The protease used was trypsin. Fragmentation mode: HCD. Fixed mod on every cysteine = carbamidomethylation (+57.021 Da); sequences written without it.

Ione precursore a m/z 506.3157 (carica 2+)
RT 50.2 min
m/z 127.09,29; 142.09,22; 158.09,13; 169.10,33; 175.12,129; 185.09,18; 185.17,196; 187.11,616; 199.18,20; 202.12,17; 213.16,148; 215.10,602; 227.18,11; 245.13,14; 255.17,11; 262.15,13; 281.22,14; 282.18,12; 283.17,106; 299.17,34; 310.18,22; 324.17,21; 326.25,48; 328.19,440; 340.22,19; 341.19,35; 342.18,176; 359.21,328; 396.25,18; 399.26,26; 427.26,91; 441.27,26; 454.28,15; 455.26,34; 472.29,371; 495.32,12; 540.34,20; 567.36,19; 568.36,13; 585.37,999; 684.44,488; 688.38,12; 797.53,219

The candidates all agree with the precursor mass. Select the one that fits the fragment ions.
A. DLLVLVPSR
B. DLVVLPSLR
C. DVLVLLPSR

Option C, DVLVLLPSR.

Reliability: 99%
Fragment ions:
ion	m/z
y(1)-NH3	158.09
y(1)	175.12
int(PS)	185.09
int(VL-CO)	185.17
a(2)	187.11
int(LL-CO)	199.18
int(VL)	213.16
b(2)	215.10
int(LL)	227.18
y(2)-NH3	245.13
y(2)	262.15
b(3)-H2O	310.18
int(LVL)	326.25
b(3)	328.19
y(3)-H2O	341.19
y(3)-NH3	342.18
y(3)	359.21
y(7)^2+	399.26
b(4)	427.26
y(4)-H2O	454.28
y(4)-NH3	455.26
y(4)	472.29
b(5)	540.34
y(5)-H2O	567.36
y(5)	585.37
y(6)	684.44
y(7)	797.53